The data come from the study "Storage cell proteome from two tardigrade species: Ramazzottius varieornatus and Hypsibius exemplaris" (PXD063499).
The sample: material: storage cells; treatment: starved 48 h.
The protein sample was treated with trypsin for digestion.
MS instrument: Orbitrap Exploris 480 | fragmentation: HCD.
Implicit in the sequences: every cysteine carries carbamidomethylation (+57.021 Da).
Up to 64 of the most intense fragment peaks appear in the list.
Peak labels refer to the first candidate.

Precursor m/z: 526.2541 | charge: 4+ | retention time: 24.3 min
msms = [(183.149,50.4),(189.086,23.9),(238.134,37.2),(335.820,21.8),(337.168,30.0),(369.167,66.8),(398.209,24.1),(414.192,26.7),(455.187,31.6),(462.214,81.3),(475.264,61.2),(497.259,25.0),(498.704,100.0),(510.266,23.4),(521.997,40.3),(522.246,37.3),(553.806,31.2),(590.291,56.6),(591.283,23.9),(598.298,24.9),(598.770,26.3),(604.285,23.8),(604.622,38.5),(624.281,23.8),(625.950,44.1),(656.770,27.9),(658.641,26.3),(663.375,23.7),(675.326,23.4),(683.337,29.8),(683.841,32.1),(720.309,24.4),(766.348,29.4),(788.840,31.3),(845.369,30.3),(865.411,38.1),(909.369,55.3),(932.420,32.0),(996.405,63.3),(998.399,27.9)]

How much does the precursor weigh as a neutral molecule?
Take the m/z, subtract 1.00728, multiply what remains by 4, and you get 2100.987 Da.

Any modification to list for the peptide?
Yes. Mods: oxidation on M14.

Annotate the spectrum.
475.264 y4
238.134 y4²⁺
590.291 y5
369.167 y6²⁺
909.369 y8
455.187 y8²⁺
996.405 y9
498.704 y9²⁺
598.770 y11²⁺
720.309 y13²⁺
788.840 y14²⁺
658.641 y18³⁺
497.259 b9²⁺
553.806 b10²⁺
683.337 b13²⁺
337.168 y6-CH4SO²⁺
521.997 precursor-NH3⁴⁺
522.246 precursor-NH3⁴⁺ iso1
683.841 b13²⁺ iso1

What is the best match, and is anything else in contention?
KVGLQHQDSLSGDM[Oxidation]DDRGK, firm

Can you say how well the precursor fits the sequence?
The error is +0.7 ppm, given a calculated m/z of 526.2537.

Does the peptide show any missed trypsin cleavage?
The chain stayed uncut after K1 and R17, which makes 2.